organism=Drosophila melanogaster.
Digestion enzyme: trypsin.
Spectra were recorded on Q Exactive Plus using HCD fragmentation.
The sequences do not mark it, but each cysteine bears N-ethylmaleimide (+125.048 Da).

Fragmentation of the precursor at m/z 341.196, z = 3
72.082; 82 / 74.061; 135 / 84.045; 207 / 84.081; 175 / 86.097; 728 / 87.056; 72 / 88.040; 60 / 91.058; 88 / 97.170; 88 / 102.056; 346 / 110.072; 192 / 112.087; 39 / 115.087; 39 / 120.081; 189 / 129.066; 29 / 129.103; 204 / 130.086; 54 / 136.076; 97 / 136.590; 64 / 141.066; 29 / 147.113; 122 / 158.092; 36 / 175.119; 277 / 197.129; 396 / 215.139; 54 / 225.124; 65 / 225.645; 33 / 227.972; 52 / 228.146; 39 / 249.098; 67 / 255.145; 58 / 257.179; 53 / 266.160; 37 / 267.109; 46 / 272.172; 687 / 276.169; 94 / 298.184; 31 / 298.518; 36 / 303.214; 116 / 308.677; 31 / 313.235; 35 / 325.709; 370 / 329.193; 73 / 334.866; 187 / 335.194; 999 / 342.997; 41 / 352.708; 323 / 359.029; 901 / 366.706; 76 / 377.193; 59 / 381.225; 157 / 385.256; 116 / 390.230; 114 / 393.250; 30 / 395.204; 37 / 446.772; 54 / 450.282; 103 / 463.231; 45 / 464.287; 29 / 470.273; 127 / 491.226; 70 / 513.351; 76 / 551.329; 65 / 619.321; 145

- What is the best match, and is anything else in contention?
  ELEHKIPR
Estimated confidence: 0.99
Other contenders: -

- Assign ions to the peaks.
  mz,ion
84.05,imm(E-H2O)
84.08,imm(K-NH3)
86.10,imm(L/I)
102.06,a1
110.07,imm(H)
112.09,imm(R-NH3)
136.59,y2²⁺
158.09,y1-NH3
175.12,y1
215.14,a2
225.12,b2-H2O
249.10,internal-EH-H2O
255.15,y2-NH3
257.18,y4²⁺
266.16,internal-HK
267.11,internal-EH
272.17,y2
298.18,y7³⁺
325.71,y5²⁺
335.19,parent-H2O³⁺
366.71,b6-H2O²⁺
377.19,internal-EHK-H2O
381.23,y6-H2O²⁺
385.26,y3
390.23,y6²⁺
395.20,internal-EHK
446.77,y7²⁺
491.23,b4-H2O
513.35,y4
619.32,b5-H2O